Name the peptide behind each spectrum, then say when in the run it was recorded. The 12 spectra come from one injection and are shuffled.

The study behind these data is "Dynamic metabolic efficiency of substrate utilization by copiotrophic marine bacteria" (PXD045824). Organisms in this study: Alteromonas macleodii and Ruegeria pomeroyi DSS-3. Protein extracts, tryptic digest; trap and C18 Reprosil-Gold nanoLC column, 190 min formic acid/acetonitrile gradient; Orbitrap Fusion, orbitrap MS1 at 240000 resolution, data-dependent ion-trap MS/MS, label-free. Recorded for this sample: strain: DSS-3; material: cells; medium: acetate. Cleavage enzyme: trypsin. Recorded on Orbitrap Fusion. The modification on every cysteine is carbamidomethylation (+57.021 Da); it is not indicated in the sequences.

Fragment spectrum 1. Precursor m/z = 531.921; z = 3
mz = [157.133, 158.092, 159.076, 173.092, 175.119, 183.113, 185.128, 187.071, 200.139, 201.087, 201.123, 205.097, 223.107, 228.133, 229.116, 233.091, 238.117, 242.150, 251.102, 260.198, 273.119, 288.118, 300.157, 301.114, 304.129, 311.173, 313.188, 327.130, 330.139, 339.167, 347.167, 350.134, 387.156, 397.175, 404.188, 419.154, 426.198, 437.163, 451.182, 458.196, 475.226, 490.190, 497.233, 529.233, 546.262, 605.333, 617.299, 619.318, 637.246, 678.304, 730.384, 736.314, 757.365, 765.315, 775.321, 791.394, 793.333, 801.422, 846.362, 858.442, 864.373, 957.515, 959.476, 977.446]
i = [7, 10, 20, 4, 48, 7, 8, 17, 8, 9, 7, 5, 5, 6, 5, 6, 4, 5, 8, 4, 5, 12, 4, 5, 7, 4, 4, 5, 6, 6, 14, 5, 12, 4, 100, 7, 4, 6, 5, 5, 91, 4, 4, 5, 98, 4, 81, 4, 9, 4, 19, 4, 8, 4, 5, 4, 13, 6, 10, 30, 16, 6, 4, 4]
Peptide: ADYSAEVGALAAAGGDR (99%)
Assigned peaks: 157.13 -> internal AL-CO | 158.09 -> y1-NH3 | 159.08 -> a2 | 173.09 -> internal AE-CO | 175.12 -> y1 | 185.13 -> internal AL | 187.07 -> b2 | 201.09 -> internal AE | 201.12 -> internal EV-CO | 223.11 -> internal YS-CO | 228.13 -> internal VGA | 229.12 -> internal EV | 233.09 -> internal YS-H2O | 238.12 -> y5²⁺ | 242.15 -> internal GAL | 251.10 -> internal YS | 273.12 -> y2-NH3 | 288.12 -> internal SAE | 300.16 -> internal AEV | 301.11 -> internal AGGD | 313.19 -> internal GALA | 330.14 -> y3-NH3 | 347.17 -> y3 | 350.13 -> b3 | 404.19 -> y4 | 419.15 -> b4-H2O | 437.16 -> b4 | 451.18 -> internal YSAE | 458.20 -> y5-NH3 | 475.23 -> y5 | 490.19 -> b5-H2O | 529.23 -> y6-NH3 | 546.26 -> y6 | 617.30 -> y7 | 637.25 -> b6 | 730.38 -> y8 | 736.31 -> b7 | 775.32 -> b8-H2O | 793.33 -> b8 | 801.42 -> y9 | 846.36 -> b9-H2O | 858.44 -> y10 | 864.37 -> b9 | 957.52 -> y11
Recorded at 88.7 min

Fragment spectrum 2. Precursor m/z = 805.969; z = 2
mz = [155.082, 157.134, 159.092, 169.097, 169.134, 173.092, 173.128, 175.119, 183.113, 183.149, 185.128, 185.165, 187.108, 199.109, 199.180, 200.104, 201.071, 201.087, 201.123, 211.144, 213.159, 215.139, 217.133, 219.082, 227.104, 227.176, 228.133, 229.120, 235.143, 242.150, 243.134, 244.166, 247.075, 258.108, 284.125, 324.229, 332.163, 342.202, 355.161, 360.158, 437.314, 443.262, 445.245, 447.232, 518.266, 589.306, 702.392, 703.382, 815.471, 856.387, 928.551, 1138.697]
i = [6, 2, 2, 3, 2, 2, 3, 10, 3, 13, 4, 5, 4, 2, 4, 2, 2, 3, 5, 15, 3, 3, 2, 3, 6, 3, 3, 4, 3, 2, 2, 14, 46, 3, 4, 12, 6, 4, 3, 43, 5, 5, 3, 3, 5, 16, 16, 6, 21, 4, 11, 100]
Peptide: MDIIPILLLAAGQSR (99%)
Assigned peaks: 157.13 -> internal LA-CO | 175.12 -> y1 | 183.15 -> internal IP-CO | 185.13 -> internal LA | 199.18 -> internal II-CO | 200.10 -> internal AAG | 201.12 -> internal DI-CO | 211.14 -> internal IP | 219.08 -> a2 | 227.18 -> internal II | 229.12 -> internal DI | 247.08 -> b2 | 324.23 -> internal IIP | 332.16 -> a3 | 342.20 -> internal DII | 360.16 -> b3 | 437.31 -> internal IIPI | 447.23 -> y4 | 518.27 -> y5 | 589.31 -> y6 | 702.39 -> y7 | 815.47 -> y8 | 928.55 -> y9 | 1138.70 -> y11
Recorded at 143.1 min

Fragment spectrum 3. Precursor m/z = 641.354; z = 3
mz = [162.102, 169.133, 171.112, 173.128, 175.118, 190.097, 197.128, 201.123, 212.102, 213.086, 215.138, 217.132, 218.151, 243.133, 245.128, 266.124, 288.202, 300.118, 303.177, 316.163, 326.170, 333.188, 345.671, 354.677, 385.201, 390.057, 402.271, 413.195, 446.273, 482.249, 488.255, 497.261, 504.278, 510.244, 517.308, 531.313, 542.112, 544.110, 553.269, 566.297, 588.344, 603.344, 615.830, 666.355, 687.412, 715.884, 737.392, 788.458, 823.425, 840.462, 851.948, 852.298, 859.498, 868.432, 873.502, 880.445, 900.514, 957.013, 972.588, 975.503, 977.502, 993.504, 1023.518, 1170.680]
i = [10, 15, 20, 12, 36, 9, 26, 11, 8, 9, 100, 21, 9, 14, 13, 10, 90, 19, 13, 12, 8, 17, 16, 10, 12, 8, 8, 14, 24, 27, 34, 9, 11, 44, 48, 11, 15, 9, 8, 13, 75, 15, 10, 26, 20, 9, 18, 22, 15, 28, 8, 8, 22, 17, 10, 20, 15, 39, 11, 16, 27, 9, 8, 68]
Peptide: EIPFAGHPTIATVAALSAR (99%)
Assigned peaks: 175.12 -> y1 | 215.14 -> a2 | 243.13 -> b2 | 266.12 -> internal AGH | 316.16 -> y3-NH3 | 333.19 -> y3 | 413.20 -> internal FAGH | 446.27 -> y4 | 510.24 -> internal PFAGH | 517.31 -> y5 | 588.34 -> y6 | 687.41 -> y7 | 788.46 -> y8 | 840.46 -> y17²⁺ | 859.50 -> y9 | 972.59 -> y10 | 1170.68 -> y12
Recorded at 104.1 min

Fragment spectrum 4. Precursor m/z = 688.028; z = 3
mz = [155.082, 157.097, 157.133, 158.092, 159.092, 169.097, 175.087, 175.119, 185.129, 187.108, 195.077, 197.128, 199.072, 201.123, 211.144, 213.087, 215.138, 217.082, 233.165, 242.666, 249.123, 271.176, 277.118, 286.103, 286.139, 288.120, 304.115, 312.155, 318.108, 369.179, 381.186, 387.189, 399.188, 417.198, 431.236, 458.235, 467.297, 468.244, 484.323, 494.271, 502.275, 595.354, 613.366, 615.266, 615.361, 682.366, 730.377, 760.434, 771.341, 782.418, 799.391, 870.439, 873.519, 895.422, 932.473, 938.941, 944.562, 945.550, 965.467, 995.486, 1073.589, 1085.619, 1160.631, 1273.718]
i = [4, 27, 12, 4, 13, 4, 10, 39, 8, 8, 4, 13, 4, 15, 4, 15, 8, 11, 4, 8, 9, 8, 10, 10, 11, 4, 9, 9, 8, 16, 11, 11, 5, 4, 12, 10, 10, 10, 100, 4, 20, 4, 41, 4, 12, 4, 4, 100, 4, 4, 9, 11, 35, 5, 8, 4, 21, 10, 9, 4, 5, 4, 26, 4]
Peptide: GVETVSDTLSEALFEPVIR (99%)
Assigned peaks: 157.10 -> b2 | 157.13 -> internal AL-CO | 158.09 -> y1-NH3 | 169.10 -> internal VS-H2O | 175.12 -> y1 | 185.13 -> internal AL | 187.11 -> internal VS | 197.13 -> internal PV | 199.07 -> internal DT-H2O | 201.12 -> internal TV | 215.14 -> internal TL | 217.08 -> internal DT | 242.67 -> y4²⁺ | 249.12 -> internal FE-CO | 271.18 -> y2-NH3 | 277.12 -> internal FE | 286.10 -> internal SDT-H2O | 286.14 -> b3 | 288.12 -> internal SEA | 304.12 -> internal SDT | 369.18 -> b4-H2O | 387.19 -> b4 | 417.20 -> internal ETVS | 467.30 -> y4-NH3 | 468.24 -> b5-H2O | 484.32 -> y4 | 595.35 -> y5-H2O | 613.37 -> y5 | 760.43 -> y6 | 873.52 -> y7 | 944.56 -> y8 | 1073.59 -> y9 | 1160.63 -> y10 | 1273.72 -> y11
Recorded at 131.2 min

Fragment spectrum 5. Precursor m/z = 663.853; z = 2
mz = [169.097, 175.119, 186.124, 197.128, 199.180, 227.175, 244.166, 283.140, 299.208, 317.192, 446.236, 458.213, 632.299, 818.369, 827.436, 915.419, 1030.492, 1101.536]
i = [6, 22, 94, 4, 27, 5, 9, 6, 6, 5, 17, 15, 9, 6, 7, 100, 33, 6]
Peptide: ILGKPADADEAAR (99%)
Assigned peaks: 169.10 -> internal PA | 175.12 -> y1 | 186.12 -> internal GK | 199.18 -> a2 | 227.18 -> b2 | 299.21 -> internal LGK | 317.19 -> y3 | 446.24 -> y4 | 458.21 -> y9²⁺ | 632.30 -> y6 | 818.37 -> y8 | 915.42 -> y9
Recorded at 43.5 min

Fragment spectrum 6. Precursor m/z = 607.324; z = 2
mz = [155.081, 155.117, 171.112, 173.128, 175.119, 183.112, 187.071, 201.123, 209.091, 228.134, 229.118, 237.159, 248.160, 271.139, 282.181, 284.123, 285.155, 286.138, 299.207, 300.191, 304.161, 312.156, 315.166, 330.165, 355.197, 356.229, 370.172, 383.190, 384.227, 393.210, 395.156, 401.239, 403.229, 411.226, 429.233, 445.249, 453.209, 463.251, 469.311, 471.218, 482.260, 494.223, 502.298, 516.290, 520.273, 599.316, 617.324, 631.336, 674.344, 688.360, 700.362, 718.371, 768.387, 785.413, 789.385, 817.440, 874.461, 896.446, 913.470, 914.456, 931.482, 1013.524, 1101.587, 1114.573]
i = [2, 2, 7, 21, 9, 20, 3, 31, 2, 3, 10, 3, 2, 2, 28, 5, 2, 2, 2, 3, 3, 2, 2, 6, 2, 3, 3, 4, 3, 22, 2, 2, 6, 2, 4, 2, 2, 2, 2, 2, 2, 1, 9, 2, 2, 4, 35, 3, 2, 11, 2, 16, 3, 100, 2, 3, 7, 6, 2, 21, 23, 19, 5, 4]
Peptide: VTVEPGEVVER (99%)
Assigned peaks: 155.08 -> internal PG | 173.13 -> a2 | 175.12 -> y1 | 183.11 -> b2-H2O | 187.07 -> internal GE | 201.12 -> b2 | 229.12 -> internal VE | 282.18 -> b3-H2O | 284.12 -> internal EPG | 286.14 -> internal GEV | 300.19 -> b3 | 304.16 -> y2 | 312.16 -> internal TVE-H2O | 330.17 -> internal TVE | 383.19 -> internal VEPG | 393.21 -> y7²⁺ | 401.24 -> a4 | 403.23 -> y3 | 411.23 -> b4-H2O | 429.23 -> b4 | 482.26 -> internal PGEVV | 502.30 -> y4 | 631.34 -> y5 | 688.36 -> y6 | 768.39 -> y7-NH3 | 785.41 -> y7 | 896.45 -> y8-H2O | 914.46 -> y8 | 1013.52 -> y9 | 1114.57 -> y10
Recorded at 62.2 min

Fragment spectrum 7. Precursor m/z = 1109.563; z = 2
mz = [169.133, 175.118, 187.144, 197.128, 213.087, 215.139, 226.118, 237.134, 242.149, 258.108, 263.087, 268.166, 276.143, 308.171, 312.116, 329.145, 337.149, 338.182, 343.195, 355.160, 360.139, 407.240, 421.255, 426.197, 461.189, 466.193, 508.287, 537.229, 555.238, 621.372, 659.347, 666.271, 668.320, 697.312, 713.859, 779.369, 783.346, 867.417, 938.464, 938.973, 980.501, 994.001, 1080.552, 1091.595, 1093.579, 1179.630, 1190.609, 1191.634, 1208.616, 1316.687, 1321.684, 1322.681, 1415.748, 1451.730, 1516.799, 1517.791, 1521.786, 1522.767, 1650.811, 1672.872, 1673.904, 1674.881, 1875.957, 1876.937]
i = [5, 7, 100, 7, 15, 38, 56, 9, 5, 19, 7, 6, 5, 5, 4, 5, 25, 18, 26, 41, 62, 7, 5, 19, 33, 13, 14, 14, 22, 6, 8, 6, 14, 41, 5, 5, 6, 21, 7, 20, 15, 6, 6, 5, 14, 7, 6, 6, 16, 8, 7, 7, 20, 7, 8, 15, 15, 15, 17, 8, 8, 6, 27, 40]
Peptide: TIQPQEAELDLLAVHVTPDE (99%)
Assigned peaks: 187.14 -> a2 | 197.13 -> b2-H2O | 213.09 -> internal PD | 215.14 -> b2 | 226.12 -> internal QP | 237.13 -> internal VH | 242.15 -> internal IQ | 258.11 -> internal QE | 263.09 -> y2 | 308.17 -> internal AVH | 329.15 -> internal QEA | 337.15 -> internal PQE-H2O | 338.18 -> internal HVT | 343.20 -> b3 | 355.16 -> internal PQE | 360.14 -> y3 | 407.24 -> internal AVHV | 421.26 -> internal LAVH | 426.20 -> internal PQEA | 461.19 -> y4 | 555.24 -> internal PQEAE | 668.32 -> internal PQEAEL | 697.31 -> y6 | 867.42 -> y8 | 938.46 -> y17²⁺ | 980.50 -> y9 | 994.00 -> y18-NH3²⁺ | 1093.58 -> y10 | 1190.61 -> y11-H2O | 1208.62 -> y11 | 1321.68 -> y12 | 1322.68 -> y12 M+1 | 1521.79 -> b14 | 1650.81 -> y15 | 1875.96 -> y17
Recorded at 118.3 min

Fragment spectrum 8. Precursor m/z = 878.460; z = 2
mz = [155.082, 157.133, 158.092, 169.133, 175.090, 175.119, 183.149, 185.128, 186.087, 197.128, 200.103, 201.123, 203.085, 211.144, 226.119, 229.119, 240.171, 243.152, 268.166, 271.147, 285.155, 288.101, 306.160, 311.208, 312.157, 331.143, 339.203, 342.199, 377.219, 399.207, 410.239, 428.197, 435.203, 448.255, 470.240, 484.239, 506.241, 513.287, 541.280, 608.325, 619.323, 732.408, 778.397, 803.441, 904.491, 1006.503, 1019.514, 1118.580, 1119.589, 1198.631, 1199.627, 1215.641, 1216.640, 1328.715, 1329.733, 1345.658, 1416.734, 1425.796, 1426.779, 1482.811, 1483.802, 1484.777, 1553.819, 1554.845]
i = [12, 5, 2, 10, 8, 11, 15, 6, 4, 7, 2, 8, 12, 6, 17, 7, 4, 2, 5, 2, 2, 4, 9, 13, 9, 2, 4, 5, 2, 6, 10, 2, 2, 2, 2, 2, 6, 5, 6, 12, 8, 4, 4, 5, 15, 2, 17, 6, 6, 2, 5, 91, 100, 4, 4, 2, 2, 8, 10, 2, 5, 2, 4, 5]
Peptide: AMAGPLPVDTALLAEMR (99%)
Assigned peaks: 155.08 -> internal GP | 157.13 -> internal AL-CO | 158.09 -> y1-NH3 | 169.13 -> internal PV-CO | 175.09 -> a2 | 175.12 -> y1 | 183.15 -> internal PL-CO | 185.13 -> internal AL | 197.13 -> internal PV | 203.09 -> b2 | 211.14 -> internal PL | 226.12 -> internal AGP | 268.17 -> internal GPL | 306.16 -> y2 | 312.16 -> internal PVD | 331.14 -> b4 | 339.20 -> internal AGPL | 428.20 -> b5 | 435.20 -> y3 | 484.24 -> internal PVDTA | 506.24 -> y4 | 513.29 -> a6 | 541.28 -> b6 | 608.33 -> y11²⁺ | 619.32 -> y5 | 732.41 -> y6 | 803.44 -> y7 | 904.49 -> y8 | 1006.50 -> b11-H2O | 1019.51 -> y9 | 1118.58 -> y10 | 1119.59 -> b12-H2O | 1215.64 -> y11 | 1216.64 -> y11 M+1 | 1328.72 -> y12 | 1482.81 -> y14 | 1553.82 -> y15
Recorded at 123.0 min

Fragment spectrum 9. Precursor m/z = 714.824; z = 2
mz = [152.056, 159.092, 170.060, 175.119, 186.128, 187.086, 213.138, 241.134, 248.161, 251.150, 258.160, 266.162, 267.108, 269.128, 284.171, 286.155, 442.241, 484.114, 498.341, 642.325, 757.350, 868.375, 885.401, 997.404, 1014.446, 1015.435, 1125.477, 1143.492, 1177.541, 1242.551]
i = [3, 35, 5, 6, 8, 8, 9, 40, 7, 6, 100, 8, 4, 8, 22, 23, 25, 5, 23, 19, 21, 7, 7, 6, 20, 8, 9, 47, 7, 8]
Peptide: WVEEQDAESAHK (99%)
Assigned peaks: 159.09 -> imm(W) | 258.16 -> a2 | 266.16 -> y2-H2O | 284.17 -> y2 | 286.16 -> b2 | 442.24 -> y4 | 642.33 -> y6 | 757.35 -> y7 | 868.38 -> y8-NH3 | 885.40 -> y8 | 1014.45 -> y9 | 1125.48 -> y10-H2O | 1143.49 -> y10 | 1242.55 -> y11
Recorded at 44.2 min

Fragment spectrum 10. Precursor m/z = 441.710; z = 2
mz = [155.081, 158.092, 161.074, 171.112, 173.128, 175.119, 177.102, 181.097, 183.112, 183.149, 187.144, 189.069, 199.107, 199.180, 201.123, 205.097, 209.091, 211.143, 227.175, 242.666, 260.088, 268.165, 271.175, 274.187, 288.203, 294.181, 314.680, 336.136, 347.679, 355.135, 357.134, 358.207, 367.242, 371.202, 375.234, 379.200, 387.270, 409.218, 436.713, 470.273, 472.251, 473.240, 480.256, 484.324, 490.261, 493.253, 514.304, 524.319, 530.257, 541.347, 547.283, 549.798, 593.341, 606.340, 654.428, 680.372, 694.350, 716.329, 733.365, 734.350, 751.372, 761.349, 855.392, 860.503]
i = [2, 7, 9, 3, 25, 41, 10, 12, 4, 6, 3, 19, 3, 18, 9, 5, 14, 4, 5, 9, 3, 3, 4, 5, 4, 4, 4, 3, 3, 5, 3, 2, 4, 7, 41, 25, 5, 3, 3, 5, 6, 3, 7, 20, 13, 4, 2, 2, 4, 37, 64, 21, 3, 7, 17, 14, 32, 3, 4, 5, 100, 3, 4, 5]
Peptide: MGFGDSLR (99%)
Assigned peaks: 158.09 -> y1-NH3 | 161.07 -> a2 | 173.13 -> internal SL-CO | 175.12 -> y1 | 177.10 -> internal GF-CO | 183.11 -> internal SL-H2O | 189.07 -> b2 | 201.12 -> internal SL | 205.10 -> internal GF | 260.09 -> internal GDS | 271.18 -> y2-NH3 | 288.20 -> y2 | 336.14 -> b3 | 347.68 -> y6²⁺ | 358.21 -> y3-NH3 | 375.23 -> y3 | 472.25 -> y4-H2O | 473.24 -> y4-NH3 | 490.26 -> y4 | 530.26 -> y5-NH3 | 547.28 -> y5 | 694.35 -> y6 | 733.37 -> y7-H2O | 734.35 -> y7-NH3 | 751.37 -> y7
Probable second peptide in the scan: EPLGPLVR, 2+, precursor 440.77. Ions: 274.19 -> y2 | 387.27 -> y3 | 484.32 -> y4 | 541.35 -> y5 | 654.43 -> y6
Recorded at 71.0 min

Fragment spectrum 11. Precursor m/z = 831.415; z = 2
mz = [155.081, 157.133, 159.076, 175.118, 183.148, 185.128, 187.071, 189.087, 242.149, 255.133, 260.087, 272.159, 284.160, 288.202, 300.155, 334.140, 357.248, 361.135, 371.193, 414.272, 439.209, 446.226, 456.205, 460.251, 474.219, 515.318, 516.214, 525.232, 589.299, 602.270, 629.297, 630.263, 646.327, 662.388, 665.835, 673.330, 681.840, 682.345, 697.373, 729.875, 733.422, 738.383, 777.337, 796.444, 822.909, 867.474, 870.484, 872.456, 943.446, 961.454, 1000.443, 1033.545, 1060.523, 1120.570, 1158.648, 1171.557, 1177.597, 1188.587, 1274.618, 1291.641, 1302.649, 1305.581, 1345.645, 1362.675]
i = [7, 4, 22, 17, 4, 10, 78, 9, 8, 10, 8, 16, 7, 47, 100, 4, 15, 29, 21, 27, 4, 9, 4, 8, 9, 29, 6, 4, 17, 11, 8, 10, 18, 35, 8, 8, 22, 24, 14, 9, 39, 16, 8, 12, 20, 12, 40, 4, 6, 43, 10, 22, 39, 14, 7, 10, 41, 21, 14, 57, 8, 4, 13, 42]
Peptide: DALANGSYHAFTGPLK (99%)
Assigned peaks: 155.08 -> internal GP | 157.13 -> internal AL-CO | 159.08 -> a2 | 185.13 -> internal AL | 187.07 -> b2 | 272.16 -> a3 | 300.16 -> b3 | 357.25 -> y3 | 371.19 -> b4 | 414.27 -> y4 | 456.21 -> b9-H2O²⁺ | 515.32 -> y5 | 525.23 -> b6-NH3 | 589.30 -> y11²⁺ | 646.33 -> y12²⁺ | 662.39 -> y6 | 673.33 -> y13-NH3²⁺ | 681.84 -> y13²⁺ | 682.35 -> y13²⁺ M+1 | 729.88 -> y14-NH3²⁺ | 733.42 -> y7 | 738.38 -> y14²⁺ | 822.91 -> prec-NH3²⁺ | 870.48 -> y8 | 1000.44 -> b10 | 1033.55 -> y9 | 1120.57 -> y10 | 1177.60 -> y11 | 1274.62 -> y12-NH3 | 1291.64 -> y12 | 1305.58 -> b13 | 1345.65 -> y13-NH3 | 1362.68 -> y13
Probable second peptide in the scan: TSGDIQVEGSVEGDIR, 2+, precursor 831.40. Ions: 175.12 -> y1 | 189.09 -> b2 | 288.20 -> y2 | 361.14 -> b4 | 460.25 -> y4 | 474.22 -> b5 | 961.45 -> y9 | 1060.52 -> y10 | 1188.59 -> y11
Recorded at 82.9 min

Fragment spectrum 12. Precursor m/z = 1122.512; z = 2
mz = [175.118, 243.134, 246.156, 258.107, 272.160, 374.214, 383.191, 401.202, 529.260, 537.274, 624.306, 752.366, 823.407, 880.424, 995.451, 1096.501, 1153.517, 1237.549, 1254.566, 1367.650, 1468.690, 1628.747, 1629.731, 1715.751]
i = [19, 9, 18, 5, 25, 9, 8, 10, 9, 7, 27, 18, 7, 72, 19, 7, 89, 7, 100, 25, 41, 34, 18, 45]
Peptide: TGLEQSCTLTGTDGAQSYQAR (99%)
Assigned peaks: 175.12 -> y1 | 243.13 -> internal LE | 246.16 -> y2 | 258.11 -> internal EQ | 272.16 -> b3 | 374.21 -> y3 | 383.19 -> b4-H2O | 401.20 -> b4 | 529.26 -> b5 | 537.27 -> y4 | 624.31 -> y5 | 752.37 -> y6 | 823.41 -> y7 | 880.42 -> y8 | 995.45 -> y9 | 1096.50 -> y10 | 1153.52 -> y11 | 1237.55 -> y12-NH3 | 1254.57 -> y12 | 1367.65 -> y13 | 1468.69 -> y14 | 1715.75 -> y16
Recorded at 68.3 min